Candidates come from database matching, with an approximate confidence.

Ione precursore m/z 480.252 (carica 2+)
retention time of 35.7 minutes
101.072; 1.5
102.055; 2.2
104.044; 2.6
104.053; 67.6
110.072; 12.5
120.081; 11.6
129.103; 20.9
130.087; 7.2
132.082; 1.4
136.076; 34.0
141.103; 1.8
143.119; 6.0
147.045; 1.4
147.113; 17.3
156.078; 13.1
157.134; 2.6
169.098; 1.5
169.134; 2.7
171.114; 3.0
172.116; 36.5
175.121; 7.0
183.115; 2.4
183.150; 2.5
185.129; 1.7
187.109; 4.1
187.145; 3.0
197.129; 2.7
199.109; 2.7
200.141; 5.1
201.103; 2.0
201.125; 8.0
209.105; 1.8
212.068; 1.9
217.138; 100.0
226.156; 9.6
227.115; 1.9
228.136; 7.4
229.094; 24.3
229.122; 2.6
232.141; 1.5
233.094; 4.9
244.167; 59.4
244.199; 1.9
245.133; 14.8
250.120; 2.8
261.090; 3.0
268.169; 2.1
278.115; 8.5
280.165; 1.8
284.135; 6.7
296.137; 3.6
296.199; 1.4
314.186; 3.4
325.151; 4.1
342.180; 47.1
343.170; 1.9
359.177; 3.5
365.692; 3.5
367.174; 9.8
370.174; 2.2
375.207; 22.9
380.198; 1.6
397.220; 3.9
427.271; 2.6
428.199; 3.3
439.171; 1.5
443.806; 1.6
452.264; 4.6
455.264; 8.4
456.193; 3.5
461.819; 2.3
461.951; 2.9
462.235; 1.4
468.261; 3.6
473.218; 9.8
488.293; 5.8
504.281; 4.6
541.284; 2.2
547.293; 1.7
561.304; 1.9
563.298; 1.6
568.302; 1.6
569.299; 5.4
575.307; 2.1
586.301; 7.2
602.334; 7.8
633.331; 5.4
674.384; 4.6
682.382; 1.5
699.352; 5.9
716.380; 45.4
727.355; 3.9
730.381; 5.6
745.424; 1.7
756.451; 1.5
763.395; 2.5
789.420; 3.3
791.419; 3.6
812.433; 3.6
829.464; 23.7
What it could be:
1. YNLTAIGAH (strong)
Mods: none | Elemental formula: C43H66N12O13 | Theoretical neutral mass: 958.4872 Da | Matched intensity: 12% | Backbone bonds with an ion: 7 of 8 | Protein: Large ribosomal subunit protein mL38 (MRPL35, Q06678) | Protein positions: 329-337 | Residues whose order the peaks leave open: Y1-N2
Peak labels: 156.078: y1, 227.115: y2, 284.135: y3, 397.220: y4, 468.261: y5, 569.299: y6, 682.382: y7, 278.115: b2, 209.105: y2-H2O, 261.090: b2-NH3, 250.120: a2, 110.072: immonium H, 136.076: immonium Y

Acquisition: Source organism: Saccharomyces cerevisiae. Conditions of this sample: material: mitochondria; genotype: fmp40 deletion; method: Orbitrap Exploris 480, DDA positive mode. Cleaved with trypsin. Fragment ions were generated by HCD.